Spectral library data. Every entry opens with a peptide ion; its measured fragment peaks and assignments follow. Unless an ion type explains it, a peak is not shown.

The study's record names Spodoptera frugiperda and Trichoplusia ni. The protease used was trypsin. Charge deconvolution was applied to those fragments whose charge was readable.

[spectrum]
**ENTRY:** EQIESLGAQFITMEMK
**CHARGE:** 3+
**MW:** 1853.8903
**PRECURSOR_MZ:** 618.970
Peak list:
120.08|3347 [immonium F]
129.07|1815 [int(GA)]
129.10|669 [y1-H2O]
147.11|1112 [y1]
173.13|372 [int(SL-CO)]
197.13|397 [int(IT-H2O)]
200.10|465 [int(AQ)]
201.12|1411 [int(SL)]
215.14|450 [int(IT)]
233.10|472 [int(TM)]
233.16|685 [int(FI-CO)]
240.10|2457 [b2-H2O]
243.13|560 [int(IE)]
258.11|1934 [b2]
261.09|436 [int(ME)]
261.16|508 [int(FI)]
278.15|3374 [y2]
312.15|623 [int(IES-H2O)]
330.17|528 [int(IES)]
353.18|1278 [b3-H2O]
362.14|1392 [int(TME)]
371.19|583 [b3]
389.18|1033 [y3-H2O]
407.19|450 [y3]
458.22|405 [int(QIES)]
475.22|370 [int(ITME)]
538.24|3450 [y4]
569.26|1183 [b5-H2O]
587.28|493 [b5]
639.28|10000 [y5]
739.36|1226 [b7-H2O]
752.37|7202 [y6]
757.38|2260 [b7]
899.44|8657 [y7]
1027.50|1152 [y8]
1155.56|1143 [y10]
Confidence: 0.99